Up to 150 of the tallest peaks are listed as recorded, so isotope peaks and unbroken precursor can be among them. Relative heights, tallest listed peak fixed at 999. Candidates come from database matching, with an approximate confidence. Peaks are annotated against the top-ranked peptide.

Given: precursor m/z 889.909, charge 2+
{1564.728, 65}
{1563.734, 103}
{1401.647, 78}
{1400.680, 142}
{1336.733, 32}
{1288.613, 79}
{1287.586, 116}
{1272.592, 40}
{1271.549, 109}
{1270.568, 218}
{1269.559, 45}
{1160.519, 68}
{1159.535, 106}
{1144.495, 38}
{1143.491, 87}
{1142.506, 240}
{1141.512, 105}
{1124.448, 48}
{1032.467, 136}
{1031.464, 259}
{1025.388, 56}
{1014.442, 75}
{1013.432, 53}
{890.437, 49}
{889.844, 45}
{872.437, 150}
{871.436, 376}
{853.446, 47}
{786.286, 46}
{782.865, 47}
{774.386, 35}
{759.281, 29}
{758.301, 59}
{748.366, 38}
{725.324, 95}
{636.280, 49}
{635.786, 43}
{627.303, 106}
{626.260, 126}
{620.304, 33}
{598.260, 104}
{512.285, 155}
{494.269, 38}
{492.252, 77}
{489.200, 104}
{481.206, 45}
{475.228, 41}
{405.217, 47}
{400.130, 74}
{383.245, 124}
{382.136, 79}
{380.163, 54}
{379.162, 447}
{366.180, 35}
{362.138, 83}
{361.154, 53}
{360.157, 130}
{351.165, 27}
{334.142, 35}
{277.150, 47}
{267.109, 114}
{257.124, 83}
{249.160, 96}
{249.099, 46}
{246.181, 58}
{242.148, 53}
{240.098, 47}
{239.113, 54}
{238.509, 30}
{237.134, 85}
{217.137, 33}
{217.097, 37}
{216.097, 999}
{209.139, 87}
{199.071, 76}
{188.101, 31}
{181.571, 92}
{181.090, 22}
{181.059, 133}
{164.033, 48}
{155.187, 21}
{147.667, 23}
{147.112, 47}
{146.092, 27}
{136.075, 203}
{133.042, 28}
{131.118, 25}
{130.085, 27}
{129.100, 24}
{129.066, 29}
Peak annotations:
130.085,y1-NH3
133.042,immonium C(cam)
136.075,immonium Y
147.112,y1
188.101,a2
199.071,b2-NH3
209.139,internal HV-CO
216.097,b2
237.134,internal HV
239.113,internal EH-CO
246.181,y2
249.099,internal EH-H2O
257.124,internal QQ
267.109,internal EH
351.165,a3
360.157,internal PFD
361.154,b3-H2O
362.138,b3-NH3
366.180,internal EHV
379.162,b3
380.163,b3 iso1
382.136,internal DEH
383.245,y3
405.217,internal QYL
475.228,b4-NH3
481.206,internal DEHV
489.200,internal PFDE
492.252,b4
494.269,y4-H2O
512.285,y4
620.304,b5
626.260,internal PFDEH
627.303,y5
635.786,y10-NH3++
725.324,internal PFDEHV
748.366,b6
774.386,y6
871.436,y7
872.437,y7 iso1
1013.432,y8-H2O
1014.442,y8-NH3
1031.464,y8
1032.467,y8 iso1
1141.512,y9-H2O
1142.506,y9-NH3
1159.535,y9
1269.559,y10-H2O
1270.568,y10-NH3
1287.586,y10
1400.680,y11
1563.734,y12
1564.728,y12 iso1
Putative peptide: SQYLQQC(cam)PFDEHVK, confident, 99%
Mods: carbamidomethylation on C7
Formula: C78H115N21O25S
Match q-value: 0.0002
From protein: Albumin (ALB, P02769)
Protein positions: 52-65
Measured neutral mass: 1777.803 Da
Residues whose order the peaks leave open: S1-Q2

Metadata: Organism of origin: Homo sapiens. The sample: material: tear fluid; extract: endogenous peptides (10 kDa filtrate). No enzymatic digestion preceded the measurement of these peptides. How were the spectra acquired? On Orbitrap Eclipse, using HCD.